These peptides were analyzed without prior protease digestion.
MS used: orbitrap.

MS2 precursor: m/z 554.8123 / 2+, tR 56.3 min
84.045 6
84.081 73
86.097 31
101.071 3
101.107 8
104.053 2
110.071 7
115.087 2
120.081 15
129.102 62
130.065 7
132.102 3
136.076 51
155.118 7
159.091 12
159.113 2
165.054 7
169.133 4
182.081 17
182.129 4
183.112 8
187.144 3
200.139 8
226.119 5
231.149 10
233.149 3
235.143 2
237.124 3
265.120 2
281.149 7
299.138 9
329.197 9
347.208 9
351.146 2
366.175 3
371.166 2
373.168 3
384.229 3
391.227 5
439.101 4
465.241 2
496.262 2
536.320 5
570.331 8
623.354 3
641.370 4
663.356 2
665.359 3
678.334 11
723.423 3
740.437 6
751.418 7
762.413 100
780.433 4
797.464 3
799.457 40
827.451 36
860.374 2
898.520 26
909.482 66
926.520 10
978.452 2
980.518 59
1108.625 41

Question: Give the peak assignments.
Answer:
ion	m/z
y2 +YV	281.149
y4 +RV	536.320
y5 +E	665.359
y6 +P	762.413
y7 +F	909.482
y8 +A	980.518
b2 +KA	200.139
b3 +F	347.208
b2-H2O	182.129
b2-NH3	183.112
b3-H2O	329.197
a1	101.107
imm. E-H2O	84.045
imm. K-NH3	84.081
imm. F	120.081
imm. Y	136.076

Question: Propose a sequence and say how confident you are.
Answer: KAFPERVYV [0.99]

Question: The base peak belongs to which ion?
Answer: m/z 762.413, ion y6, the last 6 residues (PERVYV), charge 1+.

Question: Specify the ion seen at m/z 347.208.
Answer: The ion observed at m/z 347.208 is b3. It represents the first 3 residues (KAF), charge 1+.